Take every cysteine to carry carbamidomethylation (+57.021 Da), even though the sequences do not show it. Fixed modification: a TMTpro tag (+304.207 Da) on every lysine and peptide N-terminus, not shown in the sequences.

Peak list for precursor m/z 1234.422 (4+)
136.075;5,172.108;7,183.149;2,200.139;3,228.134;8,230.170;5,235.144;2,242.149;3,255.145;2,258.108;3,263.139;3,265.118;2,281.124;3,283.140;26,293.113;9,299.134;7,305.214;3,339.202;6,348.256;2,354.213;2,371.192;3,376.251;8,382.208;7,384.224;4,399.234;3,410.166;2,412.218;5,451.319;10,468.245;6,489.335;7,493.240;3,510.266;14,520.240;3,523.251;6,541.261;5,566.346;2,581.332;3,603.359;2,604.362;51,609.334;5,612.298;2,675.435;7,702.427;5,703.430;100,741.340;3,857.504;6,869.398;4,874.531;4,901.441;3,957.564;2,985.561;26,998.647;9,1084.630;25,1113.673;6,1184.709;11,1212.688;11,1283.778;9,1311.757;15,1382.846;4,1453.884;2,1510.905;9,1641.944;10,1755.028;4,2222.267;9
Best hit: AIDVPGQVQVYELQPSNLEAEQPLQEIMGAVVADKDK
Assignment confidence: 0.99
Other possibilities: none found
Modifications: only the fixed ones
Formula: C200[13C]21H360N48[15N]6O69S
Intensity explained: 90%
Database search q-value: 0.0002
Taxon: Mus musculus
Observed mass: 4933.659 Da
Order not shown by the fragments: P5-G6, Y11-Q22, P23-E26
Assigned peaks: 136.075 (Imm-Y); 200.139 (internal QV-CO); 228.134 (internal QV); 235.144 (internal VY-CO); 242.149 (internal LQ); 258.108 (internal EQ); 263.139 (internal VY); 265.118 (internal YE-CO); 281.124 (internal PSN-H2O); 283.140 (internal PGQ); 293.113 (internal YE); 299.134 (internal PSN); 305.214 (tag ion); 339.202 (internal LQP); 348.256 (a1); 371.192 (internal ELQ); 376.251 (b1); 382.208 (internal VPGQ); 412.218 (internal PSNL); 451.319 (y1); 468.245 (internal ELQP); 489.335 (b2); 510.266 (internal PGQVQ); 520.240 (internal QVYE); 541.261 (internal PSNLE); 566.346 (y2); 581.332 (internal PLQEI); 604.362 (b3); 609.334 (internal PGQVQV); 612.298 (internal PSNLEA); 675.435 (a4); 703.430 (b4); 857.504 (b6); 957.564 (a7); 985.561 (b7); 998.647 (y3); 1084.630 (b8); 1113.673 (y4); 1184.709 (y5); 1212.688 (b9); 1283.778 (y6); 1311.757 (b10); 1382.846 (y7); 1453.884 (y8); 1510.905 (y9); 1641.944 (y10); 1755.028 (y11); 2222.267 (y15)

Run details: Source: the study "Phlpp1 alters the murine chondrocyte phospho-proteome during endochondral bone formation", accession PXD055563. The sample under study is from Mus musculus. Digestion: trypsin. Instrument for these spectra: Orbitrap Fusion Lumos.